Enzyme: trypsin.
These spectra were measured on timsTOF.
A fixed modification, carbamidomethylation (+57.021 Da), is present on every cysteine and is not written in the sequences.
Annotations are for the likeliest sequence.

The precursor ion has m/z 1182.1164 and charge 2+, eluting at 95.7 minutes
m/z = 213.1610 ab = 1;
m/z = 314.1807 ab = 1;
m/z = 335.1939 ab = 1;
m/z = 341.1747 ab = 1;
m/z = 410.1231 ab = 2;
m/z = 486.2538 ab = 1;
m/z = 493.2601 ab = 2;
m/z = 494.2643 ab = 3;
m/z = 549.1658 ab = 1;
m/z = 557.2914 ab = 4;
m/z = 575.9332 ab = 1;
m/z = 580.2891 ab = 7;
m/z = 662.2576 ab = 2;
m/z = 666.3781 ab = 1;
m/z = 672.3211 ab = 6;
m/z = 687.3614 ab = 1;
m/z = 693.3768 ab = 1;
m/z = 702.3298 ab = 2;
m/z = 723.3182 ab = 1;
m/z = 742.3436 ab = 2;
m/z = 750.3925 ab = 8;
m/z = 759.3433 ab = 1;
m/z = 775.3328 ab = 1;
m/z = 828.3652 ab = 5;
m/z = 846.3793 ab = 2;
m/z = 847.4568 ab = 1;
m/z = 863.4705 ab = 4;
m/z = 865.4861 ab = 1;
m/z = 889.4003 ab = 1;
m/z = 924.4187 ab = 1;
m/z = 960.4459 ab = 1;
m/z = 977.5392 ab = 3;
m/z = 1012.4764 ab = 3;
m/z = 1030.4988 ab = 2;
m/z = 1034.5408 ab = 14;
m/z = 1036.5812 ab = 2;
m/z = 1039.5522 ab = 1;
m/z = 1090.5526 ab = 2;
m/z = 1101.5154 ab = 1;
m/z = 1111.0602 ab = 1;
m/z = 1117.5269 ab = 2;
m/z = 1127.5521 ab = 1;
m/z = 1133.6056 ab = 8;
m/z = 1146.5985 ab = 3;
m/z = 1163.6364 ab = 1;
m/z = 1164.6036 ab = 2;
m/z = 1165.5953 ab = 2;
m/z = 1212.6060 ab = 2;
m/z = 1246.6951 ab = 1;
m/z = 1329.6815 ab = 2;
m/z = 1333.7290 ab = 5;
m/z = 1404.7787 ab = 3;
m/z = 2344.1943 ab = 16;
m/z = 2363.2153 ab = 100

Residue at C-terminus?
The residue is lysine (K).

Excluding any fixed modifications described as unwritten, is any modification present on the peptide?
No modifications to list.

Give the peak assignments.
m/z 335.19: y3
m/z 493.26: y5
m/z 580.29: y6
m/z 693.38: y7
m/z 750.39: y8
m/z 863.47: y9
m/z 977.54: y10
m/z 1034.54: y11
m/z 1133.61: y12
m/z 1246.70: y13
m/z 1333.73: y14
m/z 1404.78: y15
m/z 1146.60: y24 2+
m/z 557.29: b6
m/z 672.32: b7
m/z 759.34: b8
m/z 846.38: b9
m/z 1030.50: b11
m/z 1117.53: b12
m/z 1329.68: b14
m/z 828.37: b9-H2O
m/z 1012.48: b11-H2O
m/z 1212.61: b13-H2O
m/z 2363.22: parent

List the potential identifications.
#1 ALGSDLDSSLASLVGNLGISGTTSK: 0.99

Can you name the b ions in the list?
b6, b7, b8, b9, b11, b12 and b14.

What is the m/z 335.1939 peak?
Ion: y3. m/z: 335.1939. Corresponds to the last 3 residues (TSK), charge 1+.